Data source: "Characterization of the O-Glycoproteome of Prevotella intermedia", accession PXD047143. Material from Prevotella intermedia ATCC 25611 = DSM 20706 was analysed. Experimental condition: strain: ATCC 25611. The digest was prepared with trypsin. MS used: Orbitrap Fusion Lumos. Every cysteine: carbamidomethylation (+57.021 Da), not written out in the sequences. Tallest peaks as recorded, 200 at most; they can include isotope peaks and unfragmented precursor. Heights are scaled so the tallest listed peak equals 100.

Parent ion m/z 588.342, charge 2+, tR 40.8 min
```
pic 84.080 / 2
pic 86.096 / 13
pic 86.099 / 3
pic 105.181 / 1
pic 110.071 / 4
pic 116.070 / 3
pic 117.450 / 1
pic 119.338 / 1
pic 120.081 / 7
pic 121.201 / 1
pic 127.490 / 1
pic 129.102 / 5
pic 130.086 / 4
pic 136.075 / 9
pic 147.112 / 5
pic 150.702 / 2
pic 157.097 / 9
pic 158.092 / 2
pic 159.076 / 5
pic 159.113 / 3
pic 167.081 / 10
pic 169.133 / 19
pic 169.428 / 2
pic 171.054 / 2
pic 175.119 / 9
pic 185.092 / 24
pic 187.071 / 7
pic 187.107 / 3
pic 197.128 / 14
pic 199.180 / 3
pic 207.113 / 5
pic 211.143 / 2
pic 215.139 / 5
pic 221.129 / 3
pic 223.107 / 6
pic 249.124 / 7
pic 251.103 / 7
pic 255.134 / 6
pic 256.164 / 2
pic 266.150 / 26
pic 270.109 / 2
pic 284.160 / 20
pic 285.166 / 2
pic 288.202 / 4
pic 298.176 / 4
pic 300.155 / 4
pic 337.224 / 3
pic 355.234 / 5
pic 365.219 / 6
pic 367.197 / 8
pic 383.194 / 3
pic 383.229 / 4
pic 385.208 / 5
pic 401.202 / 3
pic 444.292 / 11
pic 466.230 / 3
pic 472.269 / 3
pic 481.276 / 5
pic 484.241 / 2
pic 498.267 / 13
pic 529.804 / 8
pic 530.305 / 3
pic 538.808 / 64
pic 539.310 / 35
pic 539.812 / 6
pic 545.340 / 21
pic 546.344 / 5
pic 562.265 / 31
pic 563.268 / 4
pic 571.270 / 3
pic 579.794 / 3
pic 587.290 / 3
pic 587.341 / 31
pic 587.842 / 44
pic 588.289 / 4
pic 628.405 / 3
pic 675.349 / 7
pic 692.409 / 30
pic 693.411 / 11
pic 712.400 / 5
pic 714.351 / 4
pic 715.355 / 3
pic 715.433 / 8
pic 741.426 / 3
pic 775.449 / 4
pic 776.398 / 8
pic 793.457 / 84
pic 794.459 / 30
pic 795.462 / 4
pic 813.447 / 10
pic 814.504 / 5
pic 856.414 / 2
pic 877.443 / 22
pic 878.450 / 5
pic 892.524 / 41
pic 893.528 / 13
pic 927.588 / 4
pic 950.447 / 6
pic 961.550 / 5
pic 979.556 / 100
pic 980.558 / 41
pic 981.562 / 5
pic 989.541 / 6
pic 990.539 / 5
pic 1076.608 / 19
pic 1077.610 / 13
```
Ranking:
1. VPSVTFTGLVR 0.99
Modifications: none
Formula: C54H90N14O15
Intensity explained: 67%
Bonds covered: 8 of 10
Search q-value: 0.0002
Precursor neutral mass: 1174.669 Da
Order taken from the database: G8-V10
Matched peaks: 979.556 is y9, 793.457 is y7, 538.808 is y10^2, 980.558 is y9+i, 892.524 is y8, 539.310 is y10^2+i, 692.409 is y6, 794.459 is y7+i, 266.150 is b3-H2O, 185.092 is internal PS, 545.340 is y5, 284.160 is b3, 169.133 is a2, 1076.608 is y10, 197.128 is b2, 1077.610 is y10+i, 86.096 is immonium L/I, 893.528 is y8+i, 444.292 is y4, 693.411 is y6+i, 167.081 is internal PS-H2O, 157.097 is internal PS-CO, 175.119 is y1, 529.804 is y10-H2O^2, 120.081 is immonium F, 249.124 is internal TF, 365.219 is b4-H2O, 539.812 is y10^2+2i, 385.208 is internal PSVT, 159.076 is internal TG, 546.344 is y5+i, 355.234 is a4, 981.562 is y9+2i, 961.550 is y9-H2O, 481.276 is y9-H2O^2, 775.449 is y7-H2O, 795.462 is y7+2i, 383.229 is b4, 159.113 is internal SV-CO, 530.305 is y10-H2O^2+i, 221.129 is internal TF-CO, 187.107 is internal SV, 256.164 is a3, 158.092 is y1-NH3, 285.166 is b3+i